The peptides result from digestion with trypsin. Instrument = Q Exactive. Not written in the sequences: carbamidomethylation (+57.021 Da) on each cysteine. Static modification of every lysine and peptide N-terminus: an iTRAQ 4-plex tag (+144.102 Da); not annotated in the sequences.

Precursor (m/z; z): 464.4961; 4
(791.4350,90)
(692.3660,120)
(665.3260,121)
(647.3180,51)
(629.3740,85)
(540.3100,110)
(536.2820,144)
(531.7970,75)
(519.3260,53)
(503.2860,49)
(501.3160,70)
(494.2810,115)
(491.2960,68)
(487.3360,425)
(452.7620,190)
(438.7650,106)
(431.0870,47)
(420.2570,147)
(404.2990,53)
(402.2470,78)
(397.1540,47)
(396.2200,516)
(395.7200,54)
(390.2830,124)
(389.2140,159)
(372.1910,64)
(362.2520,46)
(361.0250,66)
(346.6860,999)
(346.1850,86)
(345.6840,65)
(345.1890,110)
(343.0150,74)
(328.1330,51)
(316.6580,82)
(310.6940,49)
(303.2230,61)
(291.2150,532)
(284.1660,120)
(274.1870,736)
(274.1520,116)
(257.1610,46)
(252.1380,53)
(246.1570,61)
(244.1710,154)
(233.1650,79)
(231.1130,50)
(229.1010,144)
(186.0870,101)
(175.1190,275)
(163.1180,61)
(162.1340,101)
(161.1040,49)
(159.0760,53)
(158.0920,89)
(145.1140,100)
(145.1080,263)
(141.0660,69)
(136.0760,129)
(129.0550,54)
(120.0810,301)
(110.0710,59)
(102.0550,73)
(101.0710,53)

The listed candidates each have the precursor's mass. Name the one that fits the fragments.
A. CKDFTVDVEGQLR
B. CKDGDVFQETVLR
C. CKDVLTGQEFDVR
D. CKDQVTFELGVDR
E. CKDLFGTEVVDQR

Chosen: C (CKDVLTGQEFDVR). The matched b and y ions number 3 for A, 3 for B, 12 for C, 4 for D and 3 for E.

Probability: 99%
Peak annotations: 101.0710 = immonium Q; 102.0550 = immonium E; 120.0810 = immonium F; 141.0660 = internal TG-H2O; 145.1080 = whole tag; 158.0920 = y1-NH3; 159.0760 = internal TG; 175.1190 = y1; 186.0870 = internal GQ; 257.1610 = y2-NH3; 274.1870 = y2; 346.6860 = b3++; 372.1910 = y3-NH3; 389.2140 = y3; 396.2200 = b4++; 452.7620 = b5++; 494.2810 = b6-H2O++; 503.2860 = b6++; 531.7970 = b7++; 536.2820 = y4; 647.3180 = y5-H2O; 665.3260 = y5; 692.3660 = b3; 791.4350 = b4